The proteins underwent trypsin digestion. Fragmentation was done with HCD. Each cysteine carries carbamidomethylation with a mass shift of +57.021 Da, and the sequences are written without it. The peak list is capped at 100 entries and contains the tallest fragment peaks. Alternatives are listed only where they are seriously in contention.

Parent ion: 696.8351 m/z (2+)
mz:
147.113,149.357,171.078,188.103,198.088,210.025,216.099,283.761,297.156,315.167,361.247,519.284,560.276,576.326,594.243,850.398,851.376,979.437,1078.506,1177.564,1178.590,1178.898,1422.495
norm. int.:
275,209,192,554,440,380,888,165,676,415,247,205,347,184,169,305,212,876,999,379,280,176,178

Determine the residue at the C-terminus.
The residue is lysine (K).

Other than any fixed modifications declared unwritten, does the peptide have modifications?
Modifications to report: none.

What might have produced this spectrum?
NTVVENCGLGMAK 0.99

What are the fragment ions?
147.11: y1, 188.10: a2, 198.09: b2-H2O, 216.10: b2, 297.16: b3-H2O, 315.17: b3, 576.33: y6, 850.40: y8, 979.44: y9, 1078.51: y10, 1177.56: y11

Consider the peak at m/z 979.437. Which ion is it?
The identity of the m/z 979.437 peak is y9: the last 9 residues (ENCGLGMAK), charge 1+.